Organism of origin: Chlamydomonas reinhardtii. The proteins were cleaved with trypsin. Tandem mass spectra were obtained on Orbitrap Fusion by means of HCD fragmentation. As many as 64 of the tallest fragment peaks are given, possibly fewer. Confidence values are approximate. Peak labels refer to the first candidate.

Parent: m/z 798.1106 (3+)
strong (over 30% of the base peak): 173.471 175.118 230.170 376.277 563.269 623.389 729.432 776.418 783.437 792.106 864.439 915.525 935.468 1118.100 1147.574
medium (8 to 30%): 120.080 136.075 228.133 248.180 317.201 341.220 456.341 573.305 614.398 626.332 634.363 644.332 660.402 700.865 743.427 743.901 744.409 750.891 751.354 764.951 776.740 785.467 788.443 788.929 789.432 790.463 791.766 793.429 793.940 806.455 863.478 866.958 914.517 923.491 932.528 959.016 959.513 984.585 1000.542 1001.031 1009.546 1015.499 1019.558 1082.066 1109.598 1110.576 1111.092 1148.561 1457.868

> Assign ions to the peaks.
623.389 y9++, 792.106 precursor-H2O+++, 230.170 cleaved tag, 915.525 y15++, 729.432 y11++, 935.468 b7, 563.269 b3, 864.439 b6, 175.118 y1, 1109.598 b17++, 959.513 b14++ iso1, 866.958 b12++, 789.432 y7, 1009.546 b15++, 793.940 b11-NH3++, 751.354 b5, 1457.868 y11, 793.429 b11-H2O++, 923.491 b13++, 959.016 b14++, 1001.031 b15-NH3++, 764.951 y12++, 660.402 y6, 743.901 b10-H2O++, 1000.542 b15-H2O++, 914.517 b13-H2O++, 317.201 b1

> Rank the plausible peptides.
1. [+229.1629]-SMDTSLAPDK[+229.1629]VELATISR 0.99

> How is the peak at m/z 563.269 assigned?
The identity of the m/z 563.269 peak is b3: the first 3 residues (SMD), charge 1+.